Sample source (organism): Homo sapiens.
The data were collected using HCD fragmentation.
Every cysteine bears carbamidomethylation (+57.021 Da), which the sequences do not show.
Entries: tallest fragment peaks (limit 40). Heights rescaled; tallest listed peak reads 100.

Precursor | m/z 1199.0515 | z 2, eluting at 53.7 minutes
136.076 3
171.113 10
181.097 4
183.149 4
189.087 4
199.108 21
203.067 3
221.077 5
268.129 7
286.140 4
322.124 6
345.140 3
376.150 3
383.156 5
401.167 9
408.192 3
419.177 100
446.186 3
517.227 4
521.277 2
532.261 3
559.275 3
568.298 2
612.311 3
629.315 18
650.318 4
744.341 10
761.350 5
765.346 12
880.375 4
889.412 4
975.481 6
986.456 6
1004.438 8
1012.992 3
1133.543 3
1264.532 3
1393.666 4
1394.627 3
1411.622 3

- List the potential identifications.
    ITSEQAMQDPYFLEDPLPTSD | 99%

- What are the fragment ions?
  136.076: imm(Y), 171.113: int(PT-28), 181.097: int(PT-18), 189.087: int(TS), 199.108: int(PT), 203.067: y2-18, 221.077: y2, 268.129: int(PTS-18), 286.140: int(PTS), 322.124: y3, 345.140: int(SEQ), 376.150: int(DPY), 401.167: y4-18, 408.192: int(PYF), 419.177: y4, 446.186: int(TSEQ), 521.277: int(PYFL), 532.261: y5, 559.275: b5, 629.315: y6, 650.318: int(PYFLE), 744.341: y7, 761.350: b7, 765.346: int(PYFLED), 889.412: b8, 1004.438: b9, 1133.543: y10, 1393.666: y12, 1411.622: b12